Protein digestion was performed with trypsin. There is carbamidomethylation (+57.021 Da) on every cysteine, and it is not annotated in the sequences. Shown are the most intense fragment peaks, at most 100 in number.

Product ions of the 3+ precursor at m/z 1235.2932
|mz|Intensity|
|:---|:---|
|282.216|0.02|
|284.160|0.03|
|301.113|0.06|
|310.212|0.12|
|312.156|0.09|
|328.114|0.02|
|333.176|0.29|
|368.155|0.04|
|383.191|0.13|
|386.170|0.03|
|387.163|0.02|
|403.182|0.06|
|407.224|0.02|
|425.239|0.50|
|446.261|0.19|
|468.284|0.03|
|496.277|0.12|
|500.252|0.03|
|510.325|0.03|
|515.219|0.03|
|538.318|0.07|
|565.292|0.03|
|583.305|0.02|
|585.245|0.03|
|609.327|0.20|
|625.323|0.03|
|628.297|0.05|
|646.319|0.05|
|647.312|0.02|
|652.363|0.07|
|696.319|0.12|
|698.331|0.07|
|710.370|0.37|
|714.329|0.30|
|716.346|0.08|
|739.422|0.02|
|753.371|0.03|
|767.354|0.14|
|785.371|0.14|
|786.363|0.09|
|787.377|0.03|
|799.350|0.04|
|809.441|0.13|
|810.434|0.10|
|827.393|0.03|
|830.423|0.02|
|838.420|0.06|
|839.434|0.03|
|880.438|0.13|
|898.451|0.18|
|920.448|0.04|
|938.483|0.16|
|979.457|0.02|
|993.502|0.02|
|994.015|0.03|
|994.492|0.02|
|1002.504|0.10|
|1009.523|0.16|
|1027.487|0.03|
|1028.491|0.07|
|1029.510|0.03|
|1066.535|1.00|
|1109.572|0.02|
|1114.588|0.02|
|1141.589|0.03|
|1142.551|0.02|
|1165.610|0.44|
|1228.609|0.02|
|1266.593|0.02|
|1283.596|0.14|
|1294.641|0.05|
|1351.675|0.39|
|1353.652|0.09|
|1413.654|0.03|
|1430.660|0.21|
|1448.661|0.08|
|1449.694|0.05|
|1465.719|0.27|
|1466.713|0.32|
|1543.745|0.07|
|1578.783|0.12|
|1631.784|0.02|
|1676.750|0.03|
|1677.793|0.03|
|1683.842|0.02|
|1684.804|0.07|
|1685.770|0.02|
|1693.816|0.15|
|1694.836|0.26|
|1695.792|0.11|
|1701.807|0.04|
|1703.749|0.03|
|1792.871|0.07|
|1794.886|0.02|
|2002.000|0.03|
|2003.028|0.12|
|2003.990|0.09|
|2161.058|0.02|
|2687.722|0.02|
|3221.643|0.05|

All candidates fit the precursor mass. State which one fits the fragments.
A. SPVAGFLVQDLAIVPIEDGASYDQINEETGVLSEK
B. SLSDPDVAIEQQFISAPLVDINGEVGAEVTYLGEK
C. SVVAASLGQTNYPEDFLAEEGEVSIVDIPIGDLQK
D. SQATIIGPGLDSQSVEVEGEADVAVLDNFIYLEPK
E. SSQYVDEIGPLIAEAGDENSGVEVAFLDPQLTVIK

Candidate B: SLSDPDVAIEQQFISAPLVDINGEVGAEVTYLGEK.

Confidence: very high, 99%
Annotation: 301.11 = internal NGE, 310.21 = internal PLV, 312.16 = internal PDV, 328.11 = internal DPD, 333.18 = y3, 383.19 = internal PDVA, 403.18 = b4, 425.24 = internal PLVD, 446.26 = y4, 496.28 = internal PDVAI, 583.31 = y11(2+), 609.33 = y5, 652.36 = internal PLVDIN, 696.32 = b7-H2O, 710.37 = y6, 714.33 = b7, 767.35 = b8-H2O, 785.37 = b8, 809.44 = y7, 838.42 = y16-H2O(2+), 880.44 = b9-H2O, 898.45 = b9, 938.48 = y8, 993.50 = y19-NH3(2+), 1009.52 = y9, 1027.49 = b10, 1066.54 = y10, 1165.61 = y11, 1266.59 = b12-NH3, 1283.60 = b12, 1294.64 = y12, 1351.68 = y13, 1413.65 = b13-NH3, 1430.66 = b13, 1465.72 = y14, 1466.71 = y14 13C, 1543.75 = b14, 1578.78 = y15, 1683.84 = b16-H2O, 1684.80 = b16-NH3, 1693.82 = y16, 1701.81 = b16, 1792.87 = y17, 2003.03 = y19